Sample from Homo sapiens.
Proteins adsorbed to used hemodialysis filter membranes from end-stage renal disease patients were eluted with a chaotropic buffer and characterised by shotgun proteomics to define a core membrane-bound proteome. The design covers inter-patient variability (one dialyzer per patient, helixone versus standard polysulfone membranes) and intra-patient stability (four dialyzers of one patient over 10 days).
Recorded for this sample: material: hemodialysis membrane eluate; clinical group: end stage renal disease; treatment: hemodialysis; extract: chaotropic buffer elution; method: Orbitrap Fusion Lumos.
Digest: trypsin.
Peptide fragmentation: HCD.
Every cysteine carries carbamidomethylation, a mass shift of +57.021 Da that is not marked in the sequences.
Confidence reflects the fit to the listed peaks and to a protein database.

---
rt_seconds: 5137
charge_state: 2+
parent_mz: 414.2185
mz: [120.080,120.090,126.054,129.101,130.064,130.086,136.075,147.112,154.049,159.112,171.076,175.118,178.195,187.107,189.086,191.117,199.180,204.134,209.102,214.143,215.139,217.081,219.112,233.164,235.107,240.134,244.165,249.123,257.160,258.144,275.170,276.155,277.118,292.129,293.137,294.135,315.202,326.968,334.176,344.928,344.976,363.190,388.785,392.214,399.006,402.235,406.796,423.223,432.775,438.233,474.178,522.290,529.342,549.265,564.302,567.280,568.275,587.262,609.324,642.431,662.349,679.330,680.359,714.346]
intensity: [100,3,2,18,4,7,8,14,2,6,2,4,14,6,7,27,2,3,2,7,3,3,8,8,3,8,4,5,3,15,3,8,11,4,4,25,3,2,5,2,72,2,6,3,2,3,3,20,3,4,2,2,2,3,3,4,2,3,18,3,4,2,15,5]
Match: FASVFEK, probability 98%
Mods: none
Formula: C40H58N8O11
Monoisotopic mass: 826.4225 Da
Error: -0.1 ppm
Intensity explained: 52%
Bond coverage: 6 of 6
Protein match: Actin-related protein 2/3 complex subunit 2 (ARPC2, O15144)
Species: Homo sapiens
Measured neutral mass: 826.422 Da
Order taken from the database: none
Assignments: {"y1": 147.112, "y2": 276.155, "y3": 423.223, "y4": 522.290, "y5": 609.324, "y6": 680.359, "b2": 219.112, "y1-H2O": 129.101, "y1-NH3": 130.086, "y2-H2O": 258.144, "y6-H2O": 662.349, "a2": 191.117, "internal-SV-CO": 159.112, "internal-SV": 187.107, "internal-FE-CO": 249.123, "internal-FE": 277.118, "internal-SVF": 334.176, "F immonium": 120.080}